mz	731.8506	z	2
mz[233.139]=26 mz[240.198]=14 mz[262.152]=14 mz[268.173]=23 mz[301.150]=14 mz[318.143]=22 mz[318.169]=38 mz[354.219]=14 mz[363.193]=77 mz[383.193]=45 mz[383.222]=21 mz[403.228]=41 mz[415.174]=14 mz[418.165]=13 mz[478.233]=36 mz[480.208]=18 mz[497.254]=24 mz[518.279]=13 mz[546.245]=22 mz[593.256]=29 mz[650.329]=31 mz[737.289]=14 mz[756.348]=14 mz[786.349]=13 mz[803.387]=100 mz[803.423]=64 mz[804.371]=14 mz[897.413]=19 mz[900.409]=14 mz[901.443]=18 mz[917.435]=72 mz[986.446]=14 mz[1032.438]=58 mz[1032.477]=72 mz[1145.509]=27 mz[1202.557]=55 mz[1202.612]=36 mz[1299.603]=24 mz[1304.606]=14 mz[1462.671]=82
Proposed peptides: {"YPGIDNPLDDTSR": 0.99}
Modified residues: none; Formula: C62H95N17O24; Calculated monoisotopic mass: 1461.6736 Da; Precursor mass error: +8.9 ppm; Matched intensity: 58%; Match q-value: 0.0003; Measured neutral mass: 1461.687 Da; Order not fixed by the main ion series: P7-L8, S12-R13
Identified fragments: 803.387 (y7); 1462.671 (p); 363.193 (y3); 917.435 (y8); 1032.477 (y9); 1202.557 (y11); 383.193 (int(PGID)); 478.233 (y4); 650.329 (y12(2+)); 593.256 (y5); 1145.509 (y10); 1299.603 (y12); 546.245 (b5); 318.143 (b3); 262.152 (y2); 900.409 (y8-NH3); 786.349 (y7-NH3)

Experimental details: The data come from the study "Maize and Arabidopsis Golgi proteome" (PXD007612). Species listed for the study: Arabidopsis thaliana and Zea mays. Sucrose-gradient flotation centrifugation of membranes, optional free-flow electrophoresis fractionation, acetone precipitation, overnight trypsin digestion; nanoLC on C18 ChromXP trap and analytical columns (120 min) coupled to a TripleTOF 5600 plus. The proteins had been digested by trypsin. The measurements were made on TripleTOF 5600.